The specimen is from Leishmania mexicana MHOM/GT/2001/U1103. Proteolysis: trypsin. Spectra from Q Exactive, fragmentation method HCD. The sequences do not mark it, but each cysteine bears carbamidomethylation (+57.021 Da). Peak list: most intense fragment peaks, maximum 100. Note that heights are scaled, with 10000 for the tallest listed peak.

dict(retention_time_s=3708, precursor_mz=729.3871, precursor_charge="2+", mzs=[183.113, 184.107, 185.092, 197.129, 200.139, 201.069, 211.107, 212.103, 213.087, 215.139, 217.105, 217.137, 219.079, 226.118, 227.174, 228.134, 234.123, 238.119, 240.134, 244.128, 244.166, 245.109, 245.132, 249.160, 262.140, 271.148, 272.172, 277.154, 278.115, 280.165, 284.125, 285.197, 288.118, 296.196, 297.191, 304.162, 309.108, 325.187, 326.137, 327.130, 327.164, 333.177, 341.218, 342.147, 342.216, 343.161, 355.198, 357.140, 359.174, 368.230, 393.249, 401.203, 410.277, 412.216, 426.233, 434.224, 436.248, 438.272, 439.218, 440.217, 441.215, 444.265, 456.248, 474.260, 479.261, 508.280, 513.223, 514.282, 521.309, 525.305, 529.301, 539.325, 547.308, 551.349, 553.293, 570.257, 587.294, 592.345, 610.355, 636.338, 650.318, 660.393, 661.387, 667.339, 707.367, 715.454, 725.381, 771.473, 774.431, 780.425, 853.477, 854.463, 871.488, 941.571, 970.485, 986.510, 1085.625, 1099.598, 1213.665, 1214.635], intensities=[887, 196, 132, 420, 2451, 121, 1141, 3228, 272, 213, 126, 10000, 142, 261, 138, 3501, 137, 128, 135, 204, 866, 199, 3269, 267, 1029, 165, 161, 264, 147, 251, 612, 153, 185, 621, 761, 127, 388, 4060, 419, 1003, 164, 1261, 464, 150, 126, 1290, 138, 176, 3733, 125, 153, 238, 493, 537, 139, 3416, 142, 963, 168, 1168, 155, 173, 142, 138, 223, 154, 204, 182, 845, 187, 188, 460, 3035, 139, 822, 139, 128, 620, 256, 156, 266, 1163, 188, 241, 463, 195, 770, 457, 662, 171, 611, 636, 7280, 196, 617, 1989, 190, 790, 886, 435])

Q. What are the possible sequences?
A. MLNLDPNILTADK
Conf.: confident

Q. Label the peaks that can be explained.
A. y2 = 262.140 | y3 = 333.177 | y4 = 434.224 | y5 = 547.308 | y6 = 660.393 | y7 = 774.431 | y8 = 871.488 | y8²⁺ = 436.248 | y9 = 986.510 | y10 = 1099.598 | b2 = 245.132 | b3 = 359.174 | y2-H2O = 244.128 | y5-H2O = 529.301 | y8-H2O = 853.477 | y8-NH3 = 854.463 | b3-NH3 = 342.147 | b5-NH3 = 570.257 | a2 = 217.137 | internal PN-CO = 184.107 | internal DP-CO = 185.092 | internal LT-H2O = 197.129 | internal LN-CO = 200.139 | internal PN = 212.103 | internal DP = 213.087 | internal LT = 215.139 | internal IL = 227.174 | internal LN = 228.134 | internal TAD = 288.118 | internal PNI = 325.187 | internal DPN = 327.130 | internal LNL = 341.218 | internal NLD = 343.161 | internal LTAD = 401.203 | internal PNIL = 438.272 | internal NLDP = 440.217 | internal LNLD = 456.248 | internal PNILTA = 610.355

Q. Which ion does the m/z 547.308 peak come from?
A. The peak at m/z 547.308 is y5: the last 5 residues (LTADK), charge 1+.

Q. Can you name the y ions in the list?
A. y2, y3, y4, y5, y6, y7, y8, y9 and y10.

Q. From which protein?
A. Plasma membrane ATPase (LMXM_18_1520, E9ART6), residues 538 to 550.